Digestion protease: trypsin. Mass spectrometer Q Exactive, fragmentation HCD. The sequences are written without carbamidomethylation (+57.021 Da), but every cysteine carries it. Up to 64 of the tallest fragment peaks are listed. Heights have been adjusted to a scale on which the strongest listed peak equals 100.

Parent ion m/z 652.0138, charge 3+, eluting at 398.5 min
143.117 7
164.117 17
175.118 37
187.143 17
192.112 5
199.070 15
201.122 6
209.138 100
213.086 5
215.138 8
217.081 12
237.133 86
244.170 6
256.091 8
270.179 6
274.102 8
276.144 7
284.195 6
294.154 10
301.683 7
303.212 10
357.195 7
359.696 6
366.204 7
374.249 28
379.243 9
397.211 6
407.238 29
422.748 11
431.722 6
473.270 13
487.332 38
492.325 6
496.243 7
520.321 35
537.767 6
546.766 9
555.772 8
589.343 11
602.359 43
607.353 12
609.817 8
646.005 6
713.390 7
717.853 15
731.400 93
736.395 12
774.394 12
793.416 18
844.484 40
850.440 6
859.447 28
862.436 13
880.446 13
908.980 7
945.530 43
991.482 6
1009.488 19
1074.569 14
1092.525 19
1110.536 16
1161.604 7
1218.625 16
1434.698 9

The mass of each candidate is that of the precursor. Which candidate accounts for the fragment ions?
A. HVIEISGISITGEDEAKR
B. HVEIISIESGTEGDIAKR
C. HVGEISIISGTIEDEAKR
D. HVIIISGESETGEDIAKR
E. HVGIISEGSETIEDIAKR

Final answer: E, HVGIISEGSETIEDIAKR. How many b and y ions match? 9 for A, 10 for B, 10 for C, 12 for D and 34 for E.

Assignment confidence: confident, 99%
Annotation: 209.14 = a2, 731.40 = y6, 237.13 = b2, 945.53 = y8, 602.36 = y5, 844.48 = y7, 487.33 = y4, 175.12 = y1, 520.32 = b5, 407.24 = b4, 374.25 = y3, 859.45 = y16²⁺, 1009.49 = b10, 1092.53 = b11-H2O, 793.42 = b8, 187.14 = internal TI-CO, 1218.63 = y11, 1110.54 = b11, 199.07 = internal SE-H2O, 717.85 = y13²⁺, 1074.57 = y9, 473.27 = y8²⁺, 880.45 = b9, 862.44 = b9-H2O, 774.39 = y14²⁺, 217.08 = internal SE, 736.40 = b7, 607.35 = b6, 589.34 = b6-H2O, 422.75 = y7²⁺, 303.21 = y2, 294.15 = b3, 379.24 = a4, 546.77 = b11-H2O²⁺, 1434.70 = y13, 609.82 = y11²⁺, 555.77 = b11²⁺, 274.10 = internal SEG, 215.14 = internal TI, 256.09 = internal SEG-H2O, 713.39 = y6-H2O, 276.14 = b3-H2O, 908.98 = y17²⁺, 357.20 = y6-H2O²⁺, 366.20 = y6²⁺, 1161.60 = y10, 496.24 = b10-H2O²⁺, 301.68 = y5²⁺, 270.18 = internal VGI, 991.48 = b10-H2O, 359.70 = b7-H2O²⁺, 201.12 = internal IS, 492.33 = a5, 397.21 = b8²⁺, 850.44 = y16-H2O²⁺, 646.01 = precursor-H2O³⁺, 431.72 = b9-H2O²⁺, 284.20 = internal GII, 244.17 = y4²⁺